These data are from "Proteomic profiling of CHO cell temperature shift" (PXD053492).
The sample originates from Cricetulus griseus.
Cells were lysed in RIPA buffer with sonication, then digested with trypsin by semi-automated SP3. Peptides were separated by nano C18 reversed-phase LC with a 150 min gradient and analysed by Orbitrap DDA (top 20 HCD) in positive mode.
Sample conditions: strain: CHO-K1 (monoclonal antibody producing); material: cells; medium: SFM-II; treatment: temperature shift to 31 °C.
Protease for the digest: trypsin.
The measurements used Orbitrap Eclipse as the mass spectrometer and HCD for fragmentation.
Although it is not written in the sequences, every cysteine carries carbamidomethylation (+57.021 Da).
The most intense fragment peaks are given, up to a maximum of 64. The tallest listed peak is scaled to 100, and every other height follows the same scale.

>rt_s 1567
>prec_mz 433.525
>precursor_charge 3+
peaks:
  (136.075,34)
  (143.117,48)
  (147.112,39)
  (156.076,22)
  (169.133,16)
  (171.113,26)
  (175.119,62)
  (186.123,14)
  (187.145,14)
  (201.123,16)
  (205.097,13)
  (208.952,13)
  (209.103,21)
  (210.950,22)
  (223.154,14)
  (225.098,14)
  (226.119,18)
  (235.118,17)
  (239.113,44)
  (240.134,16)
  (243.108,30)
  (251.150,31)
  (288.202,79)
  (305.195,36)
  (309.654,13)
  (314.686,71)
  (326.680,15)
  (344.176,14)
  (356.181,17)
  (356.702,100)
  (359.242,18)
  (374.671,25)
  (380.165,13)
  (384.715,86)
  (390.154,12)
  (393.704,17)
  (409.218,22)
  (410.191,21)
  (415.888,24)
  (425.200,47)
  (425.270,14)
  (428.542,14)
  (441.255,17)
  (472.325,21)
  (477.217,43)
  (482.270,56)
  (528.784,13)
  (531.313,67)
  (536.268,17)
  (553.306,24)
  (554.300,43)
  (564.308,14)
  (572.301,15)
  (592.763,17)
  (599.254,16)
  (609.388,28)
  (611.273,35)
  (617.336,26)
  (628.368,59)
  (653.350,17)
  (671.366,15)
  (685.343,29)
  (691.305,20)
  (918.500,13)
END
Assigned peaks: y1 (156.076), y2-H2O (225.098), b2-NH3 (226.119), y4²⁺ (239.113), y2 (243.108), y3 (380.165), y4 (477.217), y10²⁺ (592.763), b6 (691.305)
Peptide: NKFGEDMPHSH
Match probability: 0.90
Modifications: none
Formula: C55H79N17O18S
Calculated mass: 1297.5510 Da
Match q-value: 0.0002
Residues whose order the peaks leave open: K2-D6
Probable second peptide in the scan: RLPDAHSDYAR (3+), giving y1 (175.119), y3 (409.218), b4 (482.270), b5 (553.306), y5 (611.273)